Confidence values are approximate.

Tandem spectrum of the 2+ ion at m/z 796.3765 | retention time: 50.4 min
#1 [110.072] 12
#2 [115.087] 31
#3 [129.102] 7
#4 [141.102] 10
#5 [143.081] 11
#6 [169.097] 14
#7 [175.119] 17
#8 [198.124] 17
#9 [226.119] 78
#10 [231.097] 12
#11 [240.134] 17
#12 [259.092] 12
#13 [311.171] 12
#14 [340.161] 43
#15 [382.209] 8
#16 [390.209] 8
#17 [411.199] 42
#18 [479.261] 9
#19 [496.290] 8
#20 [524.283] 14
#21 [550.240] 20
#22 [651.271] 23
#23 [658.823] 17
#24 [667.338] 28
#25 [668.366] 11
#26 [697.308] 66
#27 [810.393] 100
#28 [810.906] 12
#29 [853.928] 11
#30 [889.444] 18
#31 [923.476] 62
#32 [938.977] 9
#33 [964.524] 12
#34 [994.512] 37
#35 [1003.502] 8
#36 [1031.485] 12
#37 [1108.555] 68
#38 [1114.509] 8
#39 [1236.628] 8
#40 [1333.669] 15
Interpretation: EEPQNAIIFC[Carbamidomethyl]NTR
Posterior probability: 0.90
Alternatives: n/a
PTMs: carbamidomethylation on C10; Molecular formula: C67H106N20O23S; Precursor mass error: -4.8 ppm; Bonds covered: 9 of 12; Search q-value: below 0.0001; Organism: Myxococcus xanthus; Neutral mass: 1590.738 Da
Identified fragments: 175.119 y(1); 390.209 y(3); 550.240 y(4); 697.308 y(5); 810.393 y(6); 923.476 y(7); 994.512 y(8); 1108.555 y(9); 1333.669 y(11); 667.338 y(11)++; 259.092 b(2); 658.823 y(11)-NH3++; 651.271 b(6)-H2O; 231.097 a(2); 198.124 int(PQ-CO); 226.119 int(PQ); 340.161 int(PQN); 411.199 int(PQNA); 524.283 int(PQNAI)

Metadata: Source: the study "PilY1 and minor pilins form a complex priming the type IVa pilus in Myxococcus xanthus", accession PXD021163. Sample organism: Myxococcus xanthus DK 1622. Sample conditions: strain: DK1622 derivative. Digestion protease: trypsin. Recorded on Q Exactive.